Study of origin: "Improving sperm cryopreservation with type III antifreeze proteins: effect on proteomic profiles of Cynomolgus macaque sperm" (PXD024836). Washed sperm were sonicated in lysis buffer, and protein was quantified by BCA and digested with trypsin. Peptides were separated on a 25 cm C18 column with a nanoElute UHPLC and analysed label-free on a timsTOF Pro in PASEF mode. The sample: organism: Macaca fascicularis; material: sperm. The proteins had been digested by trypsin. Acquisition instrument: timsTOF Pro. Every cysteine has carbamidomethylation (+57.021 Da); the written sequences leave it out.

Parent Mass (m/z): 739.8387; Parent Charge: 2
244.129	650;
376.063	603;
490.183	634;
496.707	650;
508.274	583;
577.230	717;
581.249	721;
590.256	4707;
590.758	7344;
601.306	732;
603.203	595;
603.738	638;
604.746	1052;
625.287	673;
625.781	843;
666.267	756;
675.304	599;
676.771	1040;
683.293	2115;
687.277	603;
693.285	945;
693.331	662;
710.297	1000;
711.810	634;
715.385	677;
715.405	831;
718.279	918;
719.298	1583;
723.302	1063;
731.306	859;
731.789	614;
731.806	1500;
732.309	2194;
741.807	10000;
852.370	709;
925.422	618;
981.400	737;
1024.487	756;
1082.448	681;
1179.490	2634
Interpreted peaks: 852.37 is y(7); 981.40 is y(8); 1082.45 is y(9); 1179.49 is y(10); 590.26 is y(10)²⁺; 683.29 is y(11)²⁺; 675.30 is y(6)-NH3; 581.25 is y(10)-H2O²⁺
Best hit: IWPTECQTGQMK - 90%
Calculated mass: 1477.6694 Da; Stretches of unproven order: C6-K12